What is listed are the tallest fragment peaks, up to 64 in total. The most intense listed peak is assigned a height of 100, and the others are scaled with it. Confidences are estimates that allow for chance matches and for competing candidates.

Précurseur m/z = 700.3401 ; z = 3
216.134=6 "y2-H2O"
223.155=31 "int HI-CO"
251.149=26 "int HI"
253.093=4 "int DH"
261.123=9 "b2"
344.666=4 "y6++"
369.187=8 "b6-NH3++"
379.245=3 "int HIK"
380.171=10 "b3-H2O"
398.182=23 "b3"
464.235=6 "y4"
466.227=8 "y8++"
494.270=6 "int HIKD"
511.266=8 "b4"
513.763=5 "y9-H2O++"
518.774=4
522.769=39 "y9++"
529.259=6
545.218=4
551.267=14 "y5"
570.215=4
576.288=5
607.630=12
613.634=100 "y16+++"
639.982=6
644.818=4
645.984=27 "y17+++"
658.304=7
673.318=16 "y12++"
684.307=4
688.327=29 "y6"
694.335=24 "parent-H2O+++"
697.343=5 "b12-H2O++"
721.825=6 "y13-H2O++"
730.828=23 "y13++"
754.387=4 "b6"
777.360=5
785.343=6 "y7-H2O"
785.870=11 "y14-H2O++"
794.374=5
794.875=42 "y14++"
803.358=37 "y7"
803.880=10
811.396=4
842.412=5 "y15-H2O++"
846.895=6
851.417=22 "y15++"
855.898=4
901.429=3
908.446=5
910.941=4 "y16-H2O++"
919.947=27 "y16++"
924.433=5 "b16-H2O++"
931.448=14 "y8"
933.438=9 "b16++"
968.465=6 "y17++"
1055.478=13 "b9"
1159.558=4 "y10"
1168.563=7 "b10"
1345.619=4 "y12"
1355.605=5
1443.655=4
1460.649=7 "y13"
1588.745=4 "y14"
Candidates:
- YPHIKDGEDLKDHSTESK (confidence 0.99)
Modifications: none
Theoretical neutral mass: 2097.9967 Da
Error: +0.8 ppm
Bonds covered: 14 of 17
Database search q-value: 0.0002
Protein match: LIM domain and actin-binding protein 1 (LIMA1, Q9UHB6)
Residues: 142-159
Species: Homo sapiens
Neutral mass: 2097.998 Da

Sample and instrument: Taxonomy: Homo sapiens. Digested with trypsin. The instrument in this experiment was Orbitrap Fusion Lumos; ions were fragmented by HCD.